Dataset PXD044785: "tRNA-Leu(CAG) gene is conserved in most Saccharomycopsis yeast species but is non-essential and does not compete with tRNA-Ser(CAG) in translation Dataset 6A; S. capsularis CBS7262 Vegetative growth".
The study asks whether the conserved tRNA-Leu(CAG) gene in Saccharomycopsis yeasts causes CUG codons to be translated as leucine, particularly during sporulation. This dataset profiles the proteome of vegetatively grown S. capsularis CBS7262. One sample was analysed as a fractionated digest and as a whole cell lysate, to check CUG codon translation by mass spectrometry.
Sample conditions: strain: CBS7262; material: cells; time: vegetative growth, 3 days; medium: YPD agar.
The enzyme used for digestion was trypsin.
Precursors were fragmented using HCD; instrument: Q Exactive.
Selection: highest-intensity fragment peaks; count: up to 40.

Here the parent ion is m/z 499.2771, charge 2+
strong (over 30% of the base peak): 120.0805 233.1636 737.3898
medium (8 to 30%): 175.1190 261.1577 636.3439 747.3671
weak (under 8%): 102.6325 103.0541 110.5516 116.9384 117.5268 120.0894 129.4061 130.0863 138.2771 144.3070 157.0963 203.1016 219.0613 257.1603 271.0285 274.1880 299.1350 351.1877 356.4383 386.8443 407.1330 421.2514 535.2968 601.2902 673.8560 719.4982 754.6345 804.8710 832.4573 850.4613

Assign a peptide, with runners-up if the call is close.
1. FLTTNFVR - 0.99

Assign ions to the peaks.
y1 175.1190 | y2 274.1880 | y3 421.2514 | y4 535.2968 | y5 636.3439 | y6 737.3898 | y7 850.4613 | b2 261.1577 | y2-NH3 257.1603 | y7-H2O 832.4573 | a2 233.1636 | int TT 203.1016 | immonium F 120.0805